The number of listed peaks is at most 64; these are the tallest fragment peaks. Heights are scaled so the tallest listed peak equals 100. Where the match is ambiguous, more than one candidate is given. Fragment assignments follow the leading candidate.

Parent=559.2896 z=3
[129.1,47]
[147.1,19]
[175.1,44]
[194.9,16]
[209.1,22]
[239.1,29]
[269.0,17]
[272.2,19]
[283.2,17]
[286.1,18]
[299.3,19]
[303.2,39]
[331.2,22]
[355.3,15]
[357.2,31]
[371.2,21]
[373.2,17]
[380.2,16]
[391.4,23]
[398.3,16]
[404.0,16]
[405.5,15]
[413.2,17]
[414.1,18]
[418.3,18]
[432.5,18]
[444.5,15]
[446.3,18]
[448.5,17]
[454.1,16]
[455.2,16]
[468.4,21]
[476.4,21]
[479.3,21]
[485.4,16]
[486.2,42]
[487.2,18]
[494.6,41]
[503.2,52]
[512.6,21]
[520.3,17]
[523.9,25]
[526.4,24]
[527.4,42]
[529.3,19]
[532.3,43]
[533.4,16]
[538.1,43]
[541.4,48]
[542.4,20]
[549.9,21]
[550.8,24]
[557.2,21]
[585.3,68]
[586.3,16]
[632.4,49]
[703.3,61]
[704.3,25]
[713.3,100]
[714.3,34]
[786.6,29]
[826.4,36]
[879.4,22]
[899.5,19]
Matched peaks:
- 713.3: b6+
- 585.3: b5+
- 703.3: y6+
- 503.2: y4+
- 632.4: y5+
- 175.1: y1+
- 486.2: b4+
- 303.2: y2+
- 826.4: b7+
- 714.3: b6+ isotope
- 357.2: b6++
- 704.3: y6+ isotope
- 557.2: a5+
- 286.1: b2+
- 586.3: b5+ isotope
Potential peptides: {"EREAVQLM[+15.9949]AEAEKR": "99%"}
Modified residues: oxidation on M8; Formula: C68H118N22O25S; Mass error: +6.6 ppm; Bond coverage: 10 of 13; Organism: Rattus norvegicus; Measured neutral mass: 1674.847 Da; Order taken from the database: E1-R2, E3-A4, A11-E12

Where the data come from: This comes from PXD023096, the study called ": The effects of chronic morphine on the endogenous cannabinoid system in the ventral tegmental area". The sample was sourced from Rattus norvegicus. Sample conditions: strain: Sprague Dawley; material: ventral tegmental area tissue; extract: RIPA lysate, SDS-PAGE in-gel trypsin digest. Instrument of acquisition: Orbitrap Fusion Lumos. The fragment scans are low resolution (about ±0.5 m/z).